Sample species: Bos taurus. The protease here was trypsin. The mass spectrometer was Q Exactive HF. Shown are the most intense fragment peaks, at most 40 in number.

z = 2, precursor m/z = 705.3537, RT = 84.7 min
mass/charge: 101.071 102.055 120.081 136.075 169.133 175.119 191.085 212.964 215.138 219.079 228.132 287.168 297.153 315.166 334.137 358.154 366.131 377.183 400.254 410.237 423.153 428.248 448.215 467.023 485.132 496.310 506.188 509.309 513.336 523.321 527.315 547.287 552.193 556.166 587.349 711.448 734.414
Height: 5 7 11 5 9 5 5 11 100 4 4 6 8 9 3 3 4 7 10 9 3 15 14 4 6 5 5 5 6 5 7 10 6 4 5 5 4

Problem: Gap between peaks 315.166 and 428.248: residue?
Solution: gap=113.082; residue=leucine or isoleucine (L/I); residue mass=113.084

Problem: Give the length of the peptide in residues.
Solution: Its length is 14 residues.

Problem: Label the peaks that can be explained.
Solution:
| m/z | ion |
|---|---|
| 215.14 | y2 |
| 366.13 | y3 |
| 423.15 | y4 |
| 552.19 | y5 |
| 228.13 | b3 |
| 315.17 | b4 |
| 428.25 | b5 |
| 297.15 | b4-H2O |
| 410.24 | b5-H2O |
| 523.32 | b6-H2O |
| 287.17 | a4 |
| 400.25 | a5 |
| 334.14 | internal FEG |
| 485.13 | internal FEGC(triox) |
| 102.06 | immonium E |
| 120.08 | immonium F |

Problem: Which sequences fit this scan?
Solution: LGGSLIVAFEGC(triox)PV [strong]

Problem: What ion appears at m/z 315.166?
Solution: The ion b4 gives the peak at m/z 315.166; it corresponds to the first 4 residues (LGGS), charge 1+.